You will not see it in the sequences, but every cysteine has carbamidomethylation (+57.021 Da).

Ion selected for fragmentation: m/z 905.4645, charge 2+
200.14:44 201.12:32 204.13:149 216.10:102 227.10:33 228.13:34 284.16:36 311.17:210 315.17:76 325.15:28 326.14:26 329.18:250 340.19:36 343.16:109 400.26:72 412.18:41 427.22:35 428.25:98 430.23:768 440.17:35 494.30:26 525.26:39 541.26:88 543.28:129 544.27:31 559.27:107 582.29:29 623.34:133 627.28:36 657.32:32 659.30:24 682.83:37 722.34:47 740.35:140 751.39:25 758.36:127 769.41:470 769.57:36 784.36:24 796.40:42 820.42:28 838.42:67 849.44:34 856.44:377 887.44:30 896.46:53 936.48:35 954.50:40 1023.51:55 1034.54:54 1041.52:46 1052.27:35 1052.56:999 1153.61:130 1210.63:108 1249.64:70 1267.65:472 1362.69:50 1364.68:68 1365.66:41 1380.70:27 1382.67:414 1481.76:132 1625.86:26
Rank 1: LSQVN[Deamidated]GGTPVSPIEPEGK
Confidence: firm, 99%
Close rivals: none found
Modified residues: deamidation on N5
Calculated monoisotopic mass: 1808.9156 Da
Intensity explained: 93%
Bond coverage: 12 of 17
Residues the ladder does not order: L1-S2, P9-V10, P12-I13, P15-E16, G17-K18
Explained peaks: 200.14 -> internal QV-CO, 201.12 -> b2, 204.13 -> y2, 216.10 -> internal SQ, 227.10 -> internal EP, 228.13 -> internal QV, 284.16 -> internal PVS, 311.17 -> b3-H2O, 315.17 -> y3-H2O, 329.18 -> b3, 340.19 -> internal PIE, 343.16 -> internal QVN[Deamidated], 400.26 -> a4, 427.22 -> internal SPIE, 428.25 -> b4, 430.23 -> y4, 494.30 -> internal PVSPI, 525.26 -> b5-H2O, 541.26 -> y5-H2O, 543.28 -> b5, 559.27 -> y5, 582.29 -> b6-H2O, 623.34 -> internal PVSPIE, 657.32 -> b7, 682.83 -> y14-H2O++, 740.35 -> b8-H2O, 751.39 -> y7-H2O, 758.36 -> b8, 769.41 -> y7, 796.40 -> y16-H2O++, 838.42 -> y8-H2O, 856.44 -> y8, 896.46 -> precursor-H2O++, 936.48 -> b10-H2O, 954.50 -> b10, 1023.51 -> b11-H2O, 1034.54 -> y10-H2O, 1041.52 -> b11, 1052.56 -> y10, 1153.61 -> y11, 1210.63 -> y12, 1249.64 -> y13-H2O, 1267.65 -> y13, 1362.69 -> b14-H2O, 1364.68 -> y14-H2O, 1365.66 -> y14-NH3, 1380.70 -> b14, 1382.67 -> y14, 1481.76 -> y15

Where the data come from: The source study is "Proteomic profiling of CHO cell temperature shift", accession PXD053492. Organism(s): Cricetulus griseus. The study asks how lowering culture temperature changes the proteome of a monoclonal antibody-producing CHO-K1 cell line. Shake-flask cultures were grown at 37 °C, and after 48 h some flasks were shifted to 31 °C while the others stayed at 37 °C. Cells were sampled for label-free LC-MS/MS proteomics. The sample: strain: CHO-K1 (monoclonal antibody producing); material: cells; medium: SFM-II; treatment: 37 °C (no shift). Proteolysis: trypsin. Acquired on Orbitrap Eclipse with HCD.